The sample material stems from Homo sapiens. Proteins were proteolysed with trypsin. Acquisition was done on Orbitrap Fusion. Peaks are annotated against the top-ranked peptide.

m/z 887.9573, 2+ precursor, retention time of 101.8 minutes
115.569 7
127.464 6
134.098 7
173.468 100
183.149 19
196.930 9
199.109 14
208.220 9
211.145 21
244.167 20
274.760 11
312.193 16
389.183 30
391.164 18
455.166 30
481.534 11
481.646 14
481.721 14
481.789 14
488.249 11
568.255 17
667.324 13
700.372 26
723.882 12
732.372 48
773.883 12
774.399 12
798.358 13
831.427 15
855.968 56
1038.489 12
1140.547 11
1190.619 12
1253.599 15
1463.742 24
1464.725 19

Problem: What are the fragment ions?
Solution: 183.149 a2, 211.145 b2, 312.193 b3, 455.166 y3, 568.255 y4, 667.324 y5, 700.372 y13-CH4SO²⁺, 732.372 y13²⁺, 773.883 y14-H2O²⁺, 831.427 y15²⁺, 855.968 parent-CH4SO²⁺, 1038.489 y9, 1253.599 y11, 1463.742 y13, 1464.725 b14-NH3

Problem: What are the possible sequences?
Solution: IPTPLNTSGVQVIC[+58.0055]M[+15.9949]K (99%)

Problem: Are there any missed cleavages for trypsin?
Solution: No missed cleavages.

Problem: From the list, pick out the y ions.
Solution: y3, y4, y5, y9, y11, y13 and y15.

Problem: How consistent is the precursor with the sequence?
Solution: Calc. m/z 887.9575, error -0.3 ppm.